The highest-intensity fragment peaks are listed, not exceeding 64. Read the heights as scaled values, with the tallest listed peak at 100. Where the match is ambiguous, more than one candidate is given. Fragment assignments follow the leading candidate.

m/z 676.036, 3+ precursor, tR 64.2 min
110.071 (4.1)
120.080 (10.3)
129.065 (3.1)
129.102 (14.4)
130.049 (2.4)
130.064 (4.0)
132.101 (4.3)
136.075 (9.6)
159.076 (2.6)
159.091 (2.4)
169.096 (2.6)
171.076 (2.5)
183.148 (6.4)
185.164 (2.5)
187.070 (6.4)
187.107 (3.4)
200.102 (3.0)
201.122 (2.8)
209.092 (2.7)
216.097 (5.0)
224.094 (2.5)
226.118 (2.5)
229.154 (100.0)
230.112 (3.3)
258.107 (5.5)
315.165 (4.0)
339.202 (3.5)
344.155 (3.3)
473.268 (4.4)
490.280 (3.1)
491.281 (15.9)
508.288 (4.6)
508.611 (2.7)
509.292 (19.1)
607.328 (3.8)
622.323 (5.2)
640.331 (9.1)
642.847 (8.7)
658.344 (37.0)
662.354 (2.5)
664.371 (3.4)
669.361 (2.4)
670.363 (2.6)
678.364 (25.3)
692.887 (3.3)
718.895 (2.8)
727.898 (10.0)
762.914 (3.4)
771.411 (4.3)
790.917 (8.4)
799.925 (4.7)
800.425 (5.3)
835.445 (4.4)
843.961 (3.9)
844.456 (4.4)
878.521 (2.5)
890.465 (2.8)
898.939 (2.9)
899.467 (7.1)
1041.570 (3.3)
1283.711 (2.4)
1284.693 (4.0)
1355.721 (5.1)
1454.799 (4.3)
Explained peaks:
mz,ion
132.101,y1
229.154,y2
187.070,b2
258.107,b3
1041.570,b10
607.328,b12++
1284.693,b13
642.847,b13++
1355.721,b14
678.364,b14++
1454.799,b15
727.898,b15++
771.411,b16++
799.925,b17++
835.445,b18++
899.467,b19++
339.202,y3-H2O
669.361,b14-H2O++
718.895,b15-H2O++
790.917,b17-H2O++
890.465,b19-H2O++
159.076,a2
230.112,a3
670.363,parent-NH3+++
129.065,internal-GA
169.096,internal-VS-H2O
187.107,internal-VS
200.102,internal-AQ
216.097,internal-SGA
226.118,internal-QP
315.165,internal-EKG
344.155,internal-SGAQ
800.425,b17++ isotope
Top candidate: DAAEKGVRTLTAAAVSGAQPI
Reliability: almost certain
Calculated monoisotopic mass: 2025.0855 Da | Explained intensity: 57% | Bonds covered: 12 of 20 | Species: Homo sapiens | Observed mass: 2025.086 Da | Stretches of unproven order: D1-A2, E4-L10, T11-A12

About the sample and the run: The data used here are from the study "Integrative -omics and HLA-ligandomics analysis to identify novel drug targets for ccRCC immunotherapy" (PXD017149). organism=Homo sapiens. Sample details: material: tumor tissue; clinical group: clear cell renal cell carcinoma; extract: HLA class II peptides (Tü39 and L243 immunoprecipitation). Was there a digestion step? No, the peptides were measured without protease treatment. Acquisition: HCD on LTQ Orbitrap.